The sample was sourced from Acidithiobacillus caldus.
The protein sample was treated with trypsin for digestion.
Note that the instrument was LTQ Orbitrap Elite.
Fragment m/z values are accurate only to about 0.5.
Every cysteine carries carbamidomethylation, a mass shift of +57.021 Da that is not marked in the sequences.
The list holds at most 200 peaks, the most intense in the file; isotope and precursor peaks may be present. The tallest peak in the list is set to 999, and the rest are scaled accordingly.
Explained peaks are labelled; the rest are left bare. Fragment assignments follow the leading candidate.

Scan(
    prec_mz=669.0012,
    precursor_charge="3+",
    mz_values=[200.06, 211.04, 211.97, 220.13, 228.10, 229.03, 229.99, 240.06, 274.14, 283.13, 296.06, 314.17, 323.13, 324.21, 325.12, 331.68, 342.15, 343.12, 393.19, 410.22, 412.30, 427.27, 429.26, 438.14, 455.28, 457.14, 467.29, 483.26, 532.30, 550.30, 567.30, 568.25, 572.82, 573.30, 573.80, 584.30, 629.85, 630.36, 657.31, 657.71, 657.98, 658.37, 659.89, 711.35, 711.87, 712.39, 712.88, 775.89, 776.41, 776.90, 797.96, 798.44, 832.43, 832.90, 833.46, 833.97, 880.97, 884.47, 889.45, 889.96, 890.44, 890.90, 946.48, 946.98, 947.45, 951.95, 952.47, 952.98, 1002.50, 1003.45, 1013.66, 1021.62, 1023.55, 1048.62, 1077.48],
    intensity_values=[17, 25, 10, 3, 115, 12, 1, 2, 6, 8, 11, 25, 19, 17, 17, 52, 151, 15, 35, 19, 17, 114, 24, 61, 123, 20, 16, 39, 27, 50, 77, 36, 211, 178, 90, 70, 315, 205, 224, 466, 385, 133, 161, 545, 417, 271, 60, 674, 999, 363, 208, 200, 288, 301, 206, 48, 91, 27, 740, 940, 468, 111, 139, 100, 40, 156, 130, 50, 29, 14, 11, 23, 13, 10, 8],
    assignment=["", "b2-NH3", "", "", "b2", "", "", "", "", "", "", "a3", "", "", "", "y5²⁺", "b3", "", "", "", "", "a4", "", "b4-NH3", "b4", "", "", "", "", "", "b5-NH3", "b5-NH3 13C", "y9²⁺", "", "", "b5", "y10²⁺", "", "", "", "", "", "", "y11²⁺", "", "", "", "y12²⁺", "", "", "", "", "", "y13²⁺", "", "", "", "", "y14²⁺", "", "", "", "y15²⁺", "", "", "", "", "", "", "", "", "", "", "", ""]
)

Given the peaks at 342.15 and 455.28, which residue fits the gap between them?
Observed difference: 113.13. Matching residue: leucine or isoleucine (L/I). Residue mass: 113.08.

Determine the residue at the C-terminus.
That is arginine (R).

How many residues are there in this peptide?
Its length is 16 residues.

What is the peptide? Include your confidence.
LNNLEYNPNRDPQVYR
Reliability: 99%

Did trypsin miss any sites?
1 missed: after R10.

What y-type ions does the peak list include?
y5, y9, y10, y11, y12, y13, y14 and y15.